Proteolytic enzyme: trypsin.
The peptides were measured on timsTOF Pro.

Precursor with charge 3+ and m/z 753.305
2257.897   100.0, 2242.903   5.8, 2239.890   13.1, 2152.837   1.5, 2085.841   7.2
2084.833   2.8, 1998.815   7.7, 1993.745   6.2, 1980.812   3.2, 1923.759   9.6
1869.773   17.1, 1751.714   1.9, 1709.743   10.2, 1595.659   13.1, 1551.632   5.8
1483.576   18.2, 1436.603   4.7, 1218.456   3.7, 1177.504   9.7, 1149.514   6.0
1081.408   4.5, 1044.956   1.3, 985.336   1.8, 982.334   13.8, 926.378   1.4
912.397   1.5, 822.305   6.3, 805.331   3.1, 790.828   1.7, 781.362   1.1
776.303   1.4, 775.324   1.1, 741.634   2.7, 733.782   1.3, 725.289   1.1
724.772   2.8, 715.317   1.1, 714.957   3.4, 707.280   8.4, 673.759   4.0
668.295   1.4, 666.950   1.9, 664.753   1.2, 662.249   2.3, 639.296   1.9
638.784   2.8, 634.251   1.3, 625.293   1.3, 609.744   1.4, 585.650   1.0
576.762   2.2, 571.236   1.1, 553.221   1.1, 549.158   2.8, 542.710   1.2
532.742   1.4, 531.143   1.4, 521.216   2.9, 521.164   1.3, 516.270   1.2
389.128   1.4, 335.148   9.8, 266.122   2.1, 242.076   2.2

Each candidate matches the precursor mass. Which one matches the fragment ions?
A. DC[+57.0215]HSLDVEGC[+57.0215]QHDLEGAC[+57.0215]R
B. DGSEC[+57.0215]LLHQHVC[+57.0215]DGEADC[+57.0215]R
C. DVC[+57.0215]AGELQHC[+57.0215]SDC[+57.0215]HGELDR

Answer: B
Compare the matched b and y ions: 2 for A, 24 for B and 0 for C.

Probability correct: 99%
Annotation: 2257.897 prec | 1483.576 y12 | 1869.773 y15 | 982.334 y8 | 1709.743 y14 | 335.148 y2 | 1177.504 b10 | 1923.759 b17 | 707.280 y6 | 1998.815 y16 | 2085.841 y17 | 822.305 y7 | 1149.514 a10 | 1551.632 b13 | 1436.603 b12 | 1081.408 y9 | 673.759 y11²⁺ | 1218.456 y10 | 714.957 y18³⁺ | 1980.812 y16-H2O | 521.216 y4 | 549.158 b5 | 638.784 b11²⁺ | 662.249 b6 | 242.076 b3-H2O | 266.122 int HQ | 912.397 b8 | 389.128 b4 | 531.143 b5-H2O | 926.378 y15-H2O²⁺ | 609.744 y10²⁺ | 521.164 a5 | 733.782 y12-NH3²⁺ | 634.251 a6 | 664.753 y11-H2O²⁺ | 516.270 int LHQH | 775.324 b7